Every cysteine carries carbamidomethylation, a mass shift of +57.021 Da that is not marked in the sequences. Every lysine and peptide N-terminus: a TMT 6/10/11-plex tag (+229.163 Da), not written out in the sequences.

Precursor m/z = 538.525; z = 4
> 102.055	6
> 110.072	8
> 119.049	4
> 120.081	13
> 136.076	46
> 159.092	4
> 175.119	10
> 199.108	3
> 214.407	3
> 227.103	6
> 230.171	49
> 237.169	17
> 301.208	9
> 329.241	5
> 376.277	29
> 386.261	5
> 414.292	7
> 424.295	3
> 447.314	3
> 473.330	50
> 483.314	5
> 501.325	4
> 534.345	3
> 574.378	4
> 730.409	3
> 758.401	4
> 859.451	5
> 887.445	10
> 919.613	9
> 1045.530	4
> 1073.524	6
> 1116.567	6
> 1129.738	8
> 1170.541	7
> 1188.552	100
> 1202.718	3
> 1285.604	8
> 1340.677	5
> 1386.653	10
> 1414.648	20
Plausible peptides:
#1 NREEEWDPEYTPK | very high
Monoisotopic mass: 2150.0686 Da; Share of listed intensity explained: 78%; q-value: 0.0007; Protein match: Thyroid hormone receptor-associated protein 3 (THRAP3, Q9Y2W1); Residues: 864-876; Protein's organism: Homo sapiens; Precursor neutral mass: 2150.071 Da; Residues the ladder does not order: N1-E4
Interpreted peaks:
> 102.055	6 = Imm-E
> 110.072	8 = n/a
> 119.049	4 = n/a
> 120.081	13 = n/a
> 136.076	46 = Imm-Y
> 159.092	4 = Imm-W
> 175.119	10 = n/a
> 199.108	3 = int. TP
> 214.407	3 = n/a
> 227.103	6 = int. PE
> 230.171	49 = intact tag
> 237.169	17 = y2²⁺
> 301.208	9 = n/a
> 329.241	5 = n/a
> 376.277	29 = y1
> 386.261	5 = n/a
> 414.292	7 = n/a
> 424.295	3 = n/a
> 447.314	3 = n/a
> 473.330	50 = y2
> 483.314	5 = n/a
> 501.325	4 = n/a
> 534.345	3 = n/a
> 574.378	4 = y3
> 730.409	3 = a4
> 758.401	4 = b4
> 859.451	5 = a5
> 887.445	10 = b5
> 919.613	9 = n/a
> 1045.530	4 = a6
> 1073.524	6 = b6
> 1116.567	6 = n/a
> 1129.738	8 = n/a
> 1170.541	7 = b7-H2O
> 1188.552	100 = b7
> 1202.718	3 = n/a
> 1285.604	8 = b8
> 1340.677	5 = n/a
> 1386.653	10 = a9
> 1414.648	20 = b9

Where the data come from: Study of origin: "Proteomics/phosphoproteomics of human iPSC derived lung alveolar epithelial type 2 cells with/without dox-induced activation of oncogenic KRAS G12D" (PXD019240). The sample material stems from Homo sapiens. Digestion enzyme: trypsin. Run on Q Exactive HF-X. Note that fragments of known charge are reported as if singly charged.